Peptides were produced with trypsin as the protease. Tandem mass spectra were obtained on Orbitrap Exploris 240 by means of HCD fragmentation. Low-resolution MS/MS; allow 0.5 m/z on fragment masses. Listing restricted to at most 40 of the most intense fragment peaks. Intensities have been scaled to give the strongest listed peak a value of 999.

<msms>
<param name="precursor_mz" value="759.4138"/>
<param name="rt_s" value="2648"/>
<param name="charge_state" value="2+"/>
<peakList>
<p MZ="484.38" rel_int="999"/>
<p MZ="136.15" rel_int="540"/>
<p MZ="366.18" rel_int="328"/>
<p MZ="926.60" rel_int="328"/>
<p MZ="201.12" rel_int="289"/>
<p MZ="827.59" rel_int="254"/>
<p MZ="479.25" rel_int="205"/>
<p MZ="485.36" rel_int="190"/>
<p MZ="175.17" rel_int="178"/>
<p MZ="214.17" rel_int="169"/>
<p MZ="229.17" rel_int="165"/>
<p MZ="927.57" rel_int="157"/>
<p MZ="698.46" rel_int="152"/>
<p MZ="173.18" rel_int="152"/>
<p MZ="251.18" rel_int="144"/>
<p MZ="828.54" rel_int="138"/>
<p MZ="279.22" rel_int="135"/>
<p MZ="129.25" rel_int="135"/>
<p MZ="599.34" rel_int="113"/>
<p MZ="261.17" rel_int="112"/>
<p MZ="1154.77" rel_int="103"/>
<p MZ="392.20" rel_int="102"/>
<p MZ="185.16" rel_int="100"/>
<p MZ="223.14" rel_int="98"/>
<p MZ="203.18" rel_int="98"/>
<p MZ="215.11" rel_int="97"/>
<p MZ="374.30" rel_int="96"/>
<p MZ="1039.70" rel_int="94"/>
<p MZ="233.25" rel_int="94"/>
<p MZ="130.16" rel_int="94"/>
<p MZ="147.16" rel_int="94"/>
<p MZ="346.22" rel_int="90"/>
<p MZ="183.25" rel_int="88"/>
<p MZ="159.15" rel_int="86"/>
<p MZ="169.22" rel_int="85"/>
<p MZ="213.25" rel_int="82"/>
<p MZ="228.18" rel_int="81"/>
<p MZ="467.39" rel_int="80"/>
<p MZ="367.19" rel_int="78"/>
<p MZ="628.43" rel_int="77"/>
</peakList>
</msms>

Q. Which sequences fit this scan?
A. ISYDIVEVDPVLR - 0.99

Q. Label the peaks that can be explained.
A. imm. Y 136.15, a2 173.18, y1 175.17, b2-H2O 183.25, b2 201.12, b3-H2O 346.22, y4-NH3 467.39, b4 479.25, y4 484.38, y4 isotope 485.36, y5 599.34, y6 698.46, y7 827.59, y7 isotope 828.54, y8 926.60, y8 isotope 927.57, y9 1039.70, y10 1154.77

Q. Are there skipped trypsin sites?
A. It has none.

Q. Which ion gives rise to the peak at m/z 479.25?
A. For m/z 479.25, the assignment is b4: the first 4 residues (ISYD), charge 1+.